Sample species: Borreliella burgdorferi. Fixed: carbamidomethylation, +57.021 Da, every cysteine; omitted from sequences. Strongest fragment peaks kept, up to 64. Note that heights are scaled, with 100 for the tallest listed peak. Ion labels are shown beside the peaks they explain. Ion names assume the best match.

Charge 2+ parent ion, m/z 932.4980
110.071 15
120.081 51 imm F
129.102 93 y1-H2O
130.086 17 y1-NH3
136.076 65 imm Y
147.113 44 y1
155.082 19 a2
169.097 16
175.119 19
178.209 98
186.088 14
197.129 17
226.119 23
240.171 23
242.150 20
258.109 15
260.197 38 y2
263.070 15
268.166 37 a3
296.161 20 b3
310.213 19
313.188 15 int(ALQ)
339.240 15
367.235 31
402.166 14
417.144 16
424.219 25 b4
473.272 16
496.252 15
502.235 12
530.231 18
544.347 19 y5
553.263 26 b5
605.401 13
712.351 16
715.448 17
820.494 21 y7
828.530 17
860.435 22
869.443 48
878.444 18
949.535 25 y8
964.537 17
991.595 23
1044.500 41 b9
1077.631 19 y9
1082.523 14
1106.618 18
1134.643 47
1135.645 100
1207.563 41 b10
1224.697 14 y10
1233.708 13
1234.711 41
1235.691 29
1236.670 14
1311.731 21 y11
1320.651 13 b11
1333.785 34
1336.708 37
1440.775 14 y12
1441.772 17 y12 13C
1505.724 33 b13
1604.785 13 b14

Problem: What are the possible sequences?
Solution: [Glu->pyro-Glu]-EALQESFKEYIANVIK
Estimated confidence: firm

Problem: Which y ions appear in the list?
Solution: y1, y2, y5, y7, y8, y9, y10, y11 and y12.

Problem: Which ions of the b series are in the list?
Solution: b3, b4, b5, b9, b10, b11, b13 and b14.

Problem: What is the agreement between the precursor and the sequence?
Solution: m/z calculated: 932.4962. Resulting error: +1.9 ppm.